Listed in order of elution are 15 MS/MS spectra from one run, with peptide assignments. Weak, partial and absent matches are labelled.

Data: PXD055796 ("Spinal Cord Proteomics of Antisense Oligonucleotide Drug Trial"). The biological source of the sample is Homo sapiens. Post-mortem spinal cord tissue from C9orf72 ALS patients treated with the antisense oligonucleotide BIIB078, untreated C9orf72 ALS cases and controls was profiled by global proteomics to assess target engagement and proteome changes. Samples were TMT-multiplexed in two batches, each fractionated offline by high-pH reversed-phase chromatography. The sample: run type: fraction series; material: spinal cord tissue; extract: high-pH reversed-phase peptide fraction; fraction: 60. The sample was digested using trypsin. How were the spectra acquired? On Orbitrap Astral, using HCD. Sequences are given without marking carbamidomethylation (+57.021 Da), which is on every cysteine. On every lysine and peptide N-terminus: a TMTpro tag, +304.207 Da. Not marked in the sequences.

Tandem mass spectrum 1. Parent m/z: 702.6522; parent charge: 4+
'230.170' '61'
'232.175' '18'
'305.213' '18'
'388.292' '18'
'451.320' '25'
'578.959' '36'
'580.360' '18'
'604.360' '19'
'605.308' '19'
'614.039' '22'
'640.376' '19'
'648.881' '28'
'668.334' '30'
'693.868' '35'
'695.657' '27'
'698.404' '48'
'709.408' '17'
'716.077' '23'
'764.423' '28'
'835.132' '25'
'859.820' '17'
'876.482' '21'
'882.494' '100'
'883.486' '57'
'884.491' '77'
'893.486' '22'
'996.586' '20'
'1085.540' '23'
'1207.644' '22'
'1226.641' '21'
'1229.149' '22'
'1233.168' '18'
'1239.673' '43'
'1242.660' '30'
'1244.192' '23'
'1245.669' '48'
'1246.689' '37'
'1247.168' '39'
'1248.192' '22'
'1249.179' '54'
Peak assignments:
451.320,y1 +K
580.360,y2 +E
709.408,y3 +E
764.423,y7^2
716.077,y10^3 +KGE
604.360,b3 +AEV
640.376,b7^2
614.039,b9^3 +QK
1207.644,y13-NH3^2
305.213,tag ion
Candidates:
#1 AEVGKGEQKEEEEK selected as M+1 (high, 99%)
Elemental formula: C97[13C]28H208N22[15N]8O40
Calculated monoisotopic mass: 2805.5866 Da
Bond coverage: 7 of 13
Organism: Homo sapiens

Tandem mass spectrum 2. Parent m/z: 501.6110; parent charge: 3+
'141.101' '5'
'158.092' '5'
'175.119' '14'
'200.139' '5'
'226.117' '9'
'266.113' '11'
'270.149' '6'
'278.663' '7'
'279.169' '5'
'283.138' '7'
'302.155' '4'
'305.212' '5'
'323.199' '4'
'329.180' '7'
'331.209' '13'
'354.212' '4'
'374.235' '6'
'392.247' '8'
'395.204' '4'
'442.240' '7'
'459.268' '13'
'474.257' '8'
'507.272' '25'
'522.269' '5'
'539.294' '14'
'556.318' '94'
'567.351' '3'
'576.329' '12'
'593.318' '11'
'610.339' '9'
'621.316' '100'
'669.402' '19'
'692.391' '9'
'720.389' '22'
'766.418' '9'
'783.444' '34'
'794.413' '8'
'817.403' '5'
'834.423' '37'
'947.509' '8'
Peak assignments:
175.119,y1 +R
331.209,y3 +GV
459.268,y4 +Q
556.318,y5 +P
278.663,y5^2
669.402,y6 +L
783.444,y7 +N
392.247,b1 +S
507.272,b2 +D
621.316,b3 +N
720.389,b4 +V
834.423,b5 +N
947.509,b6 +L
158.092,y1-NH3
442.240,y4-NH3
539.294,y5-NH3
270.149,y5-NH3^2
766.418,y7-NH3
817.403,b5-NH3
593.318,a3
692.391,a4
226.117,int(PQ)
283.138,int(PQG)
305.212,tag ion
Candidates:
#1 SDNVNLPQGVR (high, 99%)
Elemental formula: C57[13C]7H108N18[15N]2O21
Calculated monoisotopic mass: 1501.8173 Da
Bond coverage: 9 of 10
Specificity: one end was not made by the enzyme

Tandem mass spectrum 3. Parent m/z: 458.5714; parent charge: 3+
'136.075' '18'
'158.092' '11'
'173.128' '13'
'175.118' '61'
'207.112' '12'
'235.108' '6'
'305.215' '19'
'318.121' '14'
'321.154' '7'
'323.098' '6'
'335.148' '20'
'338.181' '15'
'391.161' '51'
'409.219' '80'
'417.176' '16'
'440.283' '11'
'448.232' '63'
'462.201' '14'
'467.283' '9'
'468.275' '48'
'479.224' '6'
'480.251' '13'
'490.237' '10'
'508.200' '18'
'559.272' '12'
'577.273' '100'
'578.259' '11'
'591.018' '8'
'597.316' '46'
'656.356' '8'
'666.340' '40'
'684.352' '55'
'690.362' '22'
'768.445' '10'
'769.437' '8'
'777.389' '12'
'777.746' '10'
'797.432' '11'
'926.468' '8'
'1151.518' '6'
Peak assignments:
175.118,y1 +R
335.148,y2 +C
448.232,y3 +L
577.273,y4 +E
690.362,y5 +L
777.389,y6 +S
468.275,b1 +Y
597.316,b2 +E
684.352,b3 +S
797.432,b4 +L
926.468,b5 +E
158.092,y1-NH3
318.121,y2-NH3
666.340,b3-H2O
440.283,a1
656.356,a3
769.437,a4
136.075,Imm-Y
305.215,tag ion
Candidates:
#1 YESLELCR (high, 99%)
Elemental formula: C53[13C]7H97N13[15N]2O19S
Calculated monoisotopic mass: 1372.6981 Da
Bond coverage: 7 of 7
Organism: Homo sapiens

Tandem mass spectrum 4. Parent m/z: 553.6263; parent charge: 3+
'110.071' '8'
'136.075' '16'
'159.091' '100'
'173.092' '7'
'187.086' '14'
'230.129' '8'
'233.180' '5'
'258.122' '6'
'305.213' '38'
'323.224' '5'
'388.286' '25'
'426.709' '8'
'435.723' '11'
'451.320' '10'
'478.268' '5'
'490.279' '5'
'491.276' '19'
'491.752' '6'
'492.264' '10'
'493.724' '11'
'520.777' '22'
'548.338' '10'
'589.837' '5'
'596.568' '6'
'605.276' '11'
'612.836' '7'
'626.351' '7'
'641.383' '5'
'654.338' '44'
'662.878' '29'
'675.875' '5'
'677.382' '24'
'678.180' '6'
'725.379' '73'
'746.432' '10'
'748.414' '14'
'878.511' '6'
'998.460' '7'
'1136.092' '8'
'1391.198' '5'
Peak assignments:
451.320,y1 +K
548.338,y2 +D[Dehydrated]
677.382,y3 +E
748.414,y4 +A
491.276,b2 +EG
654.338,b3 +Y
725.379,b4 +A
626.351,a3
230.129,int(AW-CO)
258.122,int(AW)
136.075,Imm-Y
159.091,Imm-W
305.213,tag ion
Candidates:
#1 EGYAWAED[Dehydrated]K (medium, 80%)
#2 EGYAWAE[Dehydrated]DK (very low, 10%)
Organism: Homo sapiens

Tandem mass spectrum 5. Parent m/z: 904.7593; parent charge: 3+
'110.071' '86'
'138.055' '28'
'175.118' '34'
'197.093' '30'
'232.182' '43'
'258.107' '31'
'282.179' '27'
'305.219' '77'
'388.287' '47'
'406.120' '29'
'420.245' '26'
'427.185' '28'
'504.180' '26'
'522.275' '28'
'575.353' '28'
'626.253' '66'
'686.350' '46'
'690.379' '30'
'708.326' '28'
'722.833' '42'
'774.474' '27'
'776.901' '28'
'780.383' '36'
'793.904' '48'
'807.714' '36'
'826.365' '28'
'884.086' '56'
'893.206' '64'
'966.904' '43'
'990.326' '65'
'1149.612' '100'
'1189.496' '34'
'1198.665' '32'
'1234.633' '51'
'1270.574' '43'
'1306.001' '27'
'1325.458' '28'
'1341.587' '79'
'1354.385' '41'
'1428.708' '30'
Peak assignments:
175.118,y1 +R
575.353,y5
690.379,y6 +D
1234.633,y11
686.350,y12^2 +H
1428.708,y13 +G
420.245,b1 +N[Deamidated]
780.383,b4 +SCI
1341.587,b9
406.120,int(CNM)
110.071,Imm-H
Candidates:
#1 N[Deamidated]SCIVCNMGHSNTEIDVTSLR (fairly high, 90%)
Elemental formula: C103[13C]7H183N31[15N]2O40S3
Calculated monoisotopic mass: 2711.2638 Da
Bond coverage: 8 of 20
Organism: Homo sapiens

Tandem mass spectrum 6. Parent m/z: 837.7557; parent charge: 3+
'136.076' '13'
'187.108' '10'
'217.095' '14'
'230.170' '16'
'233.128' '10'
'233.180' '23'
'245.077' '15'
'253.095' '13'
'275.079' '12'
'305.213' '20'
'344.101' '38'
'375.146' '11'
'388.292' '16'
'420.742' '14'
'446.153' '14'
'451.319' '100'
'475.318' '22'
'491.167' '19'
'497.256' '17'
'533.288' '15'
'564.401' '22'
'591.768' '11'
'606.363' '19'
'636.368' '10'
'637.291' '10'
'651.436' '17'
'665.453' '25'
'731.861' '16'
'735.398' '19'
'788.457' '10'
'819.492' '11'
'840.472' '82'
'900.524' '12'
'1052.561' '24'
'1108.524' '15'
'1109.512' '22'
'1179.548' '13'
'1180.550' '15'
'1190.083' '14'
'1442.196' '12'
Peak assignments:
451.319,y1 +K
564.401,y2 +L
665.453,y3 +T
475.318,b2 +GI
606.363,b3 +M
735.398,b4 +E
1108.524,b7 +EDE
1179.548,b8 +A
136.076,Imm-Y
305.213,tag ion
1180.550,b8 isotope
Candidates:
#1 GIMEEDEACGRQ[Deamidated]YTLK selected as M+2 (fairly high, 85%)
Elemental formula: C94[13C]14H175N23[15N]4O36S2
Calculated monoisotopic mass: 2508.2486 Da
Bond coverage: 8 of 15
Organism: Homo sapiens

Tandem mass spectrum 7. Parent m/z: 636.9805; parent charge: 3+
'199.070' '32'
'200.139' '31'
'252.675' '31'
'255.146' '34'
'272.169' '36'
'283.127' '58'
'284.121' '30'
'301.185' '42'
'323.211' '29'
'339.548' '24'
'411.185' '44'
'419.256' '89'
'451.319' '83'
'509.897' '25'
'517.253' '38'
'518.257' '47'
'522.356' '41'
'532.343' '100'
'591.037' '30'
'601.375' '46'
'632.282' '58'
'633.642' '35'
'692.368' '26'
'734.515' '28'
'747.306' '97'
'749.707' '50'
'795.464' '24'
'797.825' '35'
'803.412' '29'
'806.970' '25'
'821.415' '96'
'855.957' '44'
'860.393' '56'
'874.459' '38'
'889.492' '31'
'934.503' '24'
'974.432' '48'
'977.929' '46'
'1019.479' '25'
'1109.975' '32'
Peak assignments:
272.169,y2 +PR
517.253,y4 +NM
632.282,y5 +D
747.306,y6 +N[Deamidated]
860.393,y7 +I
974.432,y8 +N
419.256,b1 +N
532.343,b2 +L
692.368,b3 +C
821.415,b4 +E
934.503,b5 +I
255.146,y2-NH3
803.412,b4-H2O
518.257,y4 isotope
Candidates:
#1 NLCEININ[Deamidated]DNMPR selected as M+1 (fairly high, 90%)
Elemental formula: C72[13C]7H131N21[15N]2O27S2
Calculated monoisotopic mass: 1906.9202 Da
Bond coverage: 10 of 12
Organism: Homo sapiens

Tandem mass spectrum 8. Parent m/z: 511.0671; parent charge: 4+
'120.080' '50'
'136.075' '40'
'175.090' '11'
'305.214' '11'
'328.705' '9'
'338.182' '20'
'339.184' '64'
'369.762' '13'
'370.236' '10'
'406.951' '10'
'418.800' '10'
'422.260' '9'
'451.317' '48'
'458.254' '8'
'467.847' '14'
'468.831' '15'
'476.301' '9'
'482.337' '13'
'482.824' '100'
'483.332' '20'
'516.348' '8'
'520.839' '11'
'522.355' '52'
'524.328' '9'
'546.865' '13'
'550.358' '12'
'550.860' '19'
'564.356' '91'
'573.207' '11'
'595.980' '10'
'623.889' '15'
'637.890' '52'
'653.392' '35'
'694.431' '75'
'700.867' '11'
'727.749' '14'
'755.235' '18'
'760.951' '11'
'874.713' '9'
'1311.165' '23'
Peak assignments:
451.317,y1 +K
522.355,y2 +A
653.392,y3 +M
482.824,b3^2 +KVQ
564.356,b4^2 +Y
637.890,b5^2 +F
694.431,b6^2 +L
120.080,Imm-F
136.075,Imm-Y
305.214,tag ion
Candidates:
#1 KVQYFLMAK selected as M+1 (high, 99%)
Elemental formula: C78[13C]21H161N15[15N]6O21S
Calculated monoisotopic mass: 2039.2423 Da
Bond coverage: 6 of 8
Organism: Homo sapiens

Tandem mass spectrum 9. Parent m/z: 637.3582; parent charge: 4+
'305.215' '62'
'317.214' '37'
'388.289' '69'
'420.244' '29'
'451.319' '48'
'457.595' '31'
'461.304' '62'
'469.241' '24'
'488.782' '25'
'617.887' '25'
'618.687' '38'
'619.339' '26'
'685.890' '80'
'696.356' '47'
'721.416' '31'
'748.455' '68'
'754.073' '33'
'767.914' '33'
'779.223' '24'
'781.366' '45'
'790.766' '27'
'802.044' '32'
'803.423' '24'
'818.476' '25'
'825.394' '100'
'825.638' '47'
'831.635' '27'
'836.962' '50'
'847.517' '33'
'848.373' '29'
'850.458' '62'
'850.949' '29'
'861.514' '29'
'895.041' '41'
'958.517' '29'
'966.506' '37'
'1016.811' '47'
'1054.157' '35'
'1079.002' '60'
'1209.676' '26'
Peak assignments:
451.319,y1 +K
317.214,y3^2 +VT[Dehydrated]
748.455,y4 +D
847.517,y5 +V
488.782,y6^2 +E
861.514,y10^2
420.244,b1 +D
696.356,b3 +FE
825.394,b4 +E
685.890,b6^2 +LK
721.416,b7^2 +A
850.458,b9^2 +EE
305.215,tag ion
Candidates:
#1 DFEELKAEEVDVT[Dehydrated]K (medium, 75%)
#2 DFEELKAEEVD[Dehydrated]VTK (very low, 10%)
Organism: Homo sapiens

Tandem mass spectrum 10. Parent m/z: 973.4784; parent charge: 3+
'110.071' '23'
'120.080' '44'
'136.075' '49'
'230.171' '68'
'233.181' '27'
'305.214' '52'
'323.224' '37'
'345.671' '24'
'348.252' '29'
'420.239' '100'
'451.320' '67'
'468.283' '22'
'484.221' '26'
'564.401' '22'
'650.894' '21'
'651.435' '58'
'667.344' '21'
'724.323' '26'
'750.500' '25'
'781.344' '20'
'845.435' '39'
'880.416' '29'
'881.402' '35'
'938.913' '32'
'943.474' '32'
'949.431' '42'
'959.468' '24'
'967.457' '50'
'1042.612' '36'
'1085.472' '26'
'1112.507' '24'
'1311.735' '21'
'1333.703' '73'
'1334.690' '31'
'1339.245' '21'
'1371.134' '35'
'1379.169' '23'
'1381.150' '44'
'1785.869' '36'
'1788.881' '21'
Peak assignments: no assignments
Candidates: unidentified

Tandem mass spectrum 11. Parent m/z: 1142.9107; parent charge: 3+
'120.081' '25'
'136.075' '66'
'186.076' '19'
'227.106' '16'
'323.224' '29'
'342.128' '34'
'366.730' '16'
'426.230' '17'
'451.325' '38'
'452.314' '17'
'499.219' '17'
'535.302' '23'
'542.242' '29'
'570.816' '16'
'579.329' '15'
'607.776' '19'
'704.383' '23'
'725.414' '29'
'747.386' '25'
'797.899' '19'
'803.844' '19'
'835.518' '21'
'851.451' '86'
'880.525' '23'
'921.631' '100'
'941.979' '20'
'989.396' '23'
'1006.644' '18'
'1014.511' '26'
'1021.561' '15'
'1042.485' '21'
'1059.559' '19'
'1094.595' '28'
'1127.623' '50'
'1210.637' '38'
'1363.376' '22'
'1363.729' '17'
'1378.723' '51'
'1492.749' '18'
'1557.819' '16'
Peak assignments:
1094.595,y7
747.386,y11^2
704.383,b4
851.451,b5 +F
1014.511,b6 +Y
1492.749,b10
1210.637,b8-H2O
342.128,int(PED)
120.081,Imm-F
136.075,Imm-Y
Candidates:
#1 NGEVFYLTYTPEDVEGNVQLETGDK selected as M+1 (fairly high, 85%)
Elemental formula: C140[13C]14H235N31[15N]4O52
Calculated monoisotopic mass: 3424.7171 Da
Bond coverage: 6 of 24
Organism: Homo sapiens

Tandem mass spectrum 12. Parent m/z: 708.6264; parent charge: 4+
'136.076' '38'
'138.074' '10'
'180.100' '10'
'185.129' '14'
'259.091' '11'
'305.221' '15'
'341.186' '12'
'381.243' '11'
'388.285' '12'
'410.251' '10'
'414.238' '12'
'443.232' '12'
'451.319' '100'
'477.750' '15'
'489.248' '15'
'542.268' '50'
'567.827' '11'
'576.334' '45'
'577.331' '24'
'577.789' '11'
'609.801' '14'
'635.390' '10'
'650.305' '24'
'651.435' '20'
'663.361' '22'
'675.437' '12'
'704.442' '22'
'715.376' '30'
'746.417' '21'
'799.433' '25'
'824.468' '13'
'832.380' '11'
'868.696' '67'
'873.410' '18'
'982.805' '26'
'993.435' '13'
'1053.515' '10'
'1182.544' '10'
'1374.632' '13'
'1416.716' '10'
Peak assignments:
451.319,y1 +K
651.435,y3 +SL
576.334,b3 +EAA
663.361,b4 +S
410.251,y5-H2O^2
136.076,Imm-Y
Candidates:
#1 EAASYQEALARLEEEGQ[Deamidated]SLK (low, 55%)

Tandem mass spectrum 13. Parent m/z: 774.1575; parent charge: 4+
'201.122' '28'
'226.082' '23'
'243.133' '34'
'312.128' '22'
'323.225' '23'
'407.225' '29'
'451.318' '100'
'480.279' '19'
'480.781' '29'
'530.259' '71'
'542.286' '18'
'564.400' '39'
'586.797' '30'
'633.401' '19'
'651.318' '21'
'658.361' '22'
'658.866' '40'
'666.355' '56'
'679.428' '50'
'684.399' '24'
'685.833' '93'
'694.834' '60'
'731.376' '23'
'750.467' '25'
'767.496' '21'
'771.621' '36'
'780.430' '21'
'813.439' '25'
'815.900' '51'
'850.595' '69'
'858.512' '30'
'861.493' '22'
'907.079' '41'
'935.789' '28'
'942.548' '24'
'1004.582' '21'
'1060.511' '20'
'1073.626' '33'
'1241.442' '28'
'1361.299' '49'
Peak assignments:
451.318,y1 +K
564.400,y2 +L
679.428,y3 +D
750.467,y4 +A
684.399,b3 +HEL
813.439,b4 +E
407.225,b4^2
530.259,b6^2 +MD
586.797,b7^2 +L
651.318,b8^2 +E
694.834,b9^2 +S
815.900,b11^2 +LE
861.493,y5-NH3
685.833,b9-H2O^2
201.122,int(SL)
243.133,int(EL)
Candidates:
#1 HELEMDLESLEAANQSLQADLK selected as M+1 (high, 98%)
Elemental formula: C120[13C]14H220N30[15N]4O46S
Calculated monoisotopic mass: 3091.5993 Da
Bond coverage: 11 of 21
Organism: Homo sapiens

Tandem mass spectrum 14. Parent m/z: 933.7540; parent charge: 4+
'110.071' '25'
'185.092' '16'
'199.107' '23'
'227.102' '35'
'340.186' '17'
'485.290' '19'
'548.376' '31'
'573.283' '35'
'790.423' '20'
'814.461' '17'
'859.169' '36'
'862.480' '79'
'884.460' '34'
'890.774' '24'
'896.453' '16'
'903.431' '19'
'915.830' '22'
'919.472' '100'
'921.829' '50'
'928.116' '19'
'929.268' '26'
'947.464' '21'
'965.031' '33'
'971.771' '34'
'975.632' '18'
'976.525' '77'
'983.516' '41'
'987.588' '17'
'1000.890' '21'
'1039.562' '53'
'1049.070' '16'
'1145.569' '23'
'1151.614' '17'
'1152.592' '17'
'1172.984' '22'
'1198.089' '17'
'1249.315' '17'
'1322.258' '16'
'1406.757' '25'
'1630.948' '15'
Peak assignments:
790.423,b4
919.472,b5 +E
1145.569,b7 +PE
Candidates:
#1 VEEQEPELTSTPNFVVEVIKNDDGK selected as M+3 (very low, 35%)
#2 VEEQEPELTSTPN[Deamidated]FVVEVIKNDDGK selected as M+2 (very low, 15%)
#3 VEEQEPELTSTPNFVVEVIKN[Deamidated]DDGK selected as M+2 (very low, 5%)

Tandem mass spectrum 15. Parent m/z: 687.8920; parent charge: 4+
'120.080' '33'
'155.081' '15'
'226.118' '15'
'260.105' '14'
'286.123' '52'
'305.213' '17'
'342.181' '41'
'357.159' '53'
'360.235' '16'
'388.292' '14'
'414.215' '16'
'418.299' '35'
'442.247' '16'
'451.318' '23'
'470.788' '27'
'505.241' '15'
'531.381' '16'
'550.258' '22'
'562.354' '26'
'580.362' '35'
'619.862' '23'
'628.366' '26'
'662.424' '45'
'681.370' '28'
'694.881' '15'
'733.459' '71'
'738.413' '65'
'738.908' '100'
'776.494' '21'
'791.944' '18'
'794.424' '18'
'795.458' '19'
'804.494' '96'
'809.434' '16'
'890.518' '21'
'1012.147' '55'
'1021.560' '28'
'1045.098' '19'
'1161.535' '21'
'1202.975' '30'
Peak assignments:
451.318,y1 +K
580.362,y2 +E
890.518,y5 +NT[Dehydrated]L
1021.560,y6 +M
738.413,y10^2
418.299,b1 +I
531.381,b2 +L
662.424,b3 +M
733.459,b4 +A
804.494,b5 +A
562.354,y2-H2O
681.370,y9-NH3^2
155.081,int(PG)
226.118,int(APG)
260.105,int(GMA)
286.123,int(PGM)
342.181,int(PPF)
357.159,int(APGM)
120.080,Imm-F
305.213,tag ion
Candidates:
#1 ILMAAPGMAIPPFIMNT[Dehydrated]LEK (fairly high, 85%)
Elemental formula: C115[13C]14H212N24[15N]4O30S3
Calculated monoisotopic mass: 2747.5437 Da
Bond coverage: 10 of 19
Organism: Homo sapiens